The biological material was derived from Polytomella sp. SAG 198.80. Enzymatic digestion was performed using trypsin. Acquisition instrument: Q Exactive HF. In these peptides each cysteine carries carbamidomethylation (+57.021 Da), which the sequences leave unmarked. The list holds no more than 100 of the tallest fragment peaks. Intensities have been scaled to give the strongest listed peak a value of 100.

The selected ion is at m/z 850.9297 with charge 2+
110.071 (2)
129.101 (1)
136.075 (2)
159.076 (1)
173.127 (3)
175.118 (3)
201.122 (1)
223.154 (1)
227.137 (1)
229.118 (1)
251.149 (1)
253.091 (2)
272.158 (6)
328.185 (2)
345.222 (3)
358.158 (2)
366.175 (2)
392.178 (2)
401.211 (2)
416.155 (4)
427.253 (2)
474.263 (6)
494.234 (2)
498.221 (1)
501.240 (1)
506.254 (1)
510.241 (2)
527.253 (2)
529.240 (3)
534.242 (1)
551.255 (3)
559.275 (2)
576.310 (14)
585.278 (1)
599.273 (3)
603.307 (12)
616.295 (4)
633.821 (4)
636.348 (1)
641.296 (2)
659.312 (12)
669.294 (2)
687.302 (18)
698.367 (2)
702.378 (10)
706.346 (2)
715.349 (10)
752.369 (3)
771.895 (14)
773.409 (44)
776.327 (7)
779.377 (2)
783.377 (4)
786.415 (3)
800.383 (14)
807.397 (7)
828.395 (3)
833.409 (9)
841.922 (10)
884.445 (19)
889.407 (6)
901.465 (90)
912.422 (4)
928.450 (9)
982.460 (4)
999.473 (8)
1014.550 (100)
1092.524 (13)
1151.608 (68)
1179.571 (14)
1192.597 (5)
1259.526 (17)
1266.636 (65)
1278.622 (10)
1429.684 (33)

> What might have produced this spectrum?
SALYDHLQAVEEVAR (confidence 0.99)

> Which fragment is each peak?
H immonium 110.071; Y immonium 136.075; b(2) 159.076; y(1) 175.118; internal VE-CO 201.122; internal HL-CO 223.154; internal VE 229.118; internal HL 251.149; internal DH 253.091; b(3) 272.158; y(3) 345.222; internal VEE 358.158; internal DHL 366.175; internal LYD 392.178; internal YDH 416.155; y(4) 474.263; internal DHLQ 494.234; internal LYDH 529.240; y(10)²⁺ 576.310; y(5) 603.307; y(11)²⁺ 633.821; a(6) 659.312; b(6)-H2O 669.294; b(6) 687.302; y(6) 702.378; y(12)-H2O²⁺ 706.346; y(12)²⁺ 715.349; y(13)²⁺ 771.895; y(7) 773.409; b(7) 800.383; precursor-H2O²⁺ 841.922; y(8)-NH3 884.445; y(8) 901.465; b(8) 928.450; b(9)-NH3 982.460; b(9) 999.473; y(9) 1014.550; y(10) 1151.608; y(11) 1266.636; y(12) 1429.684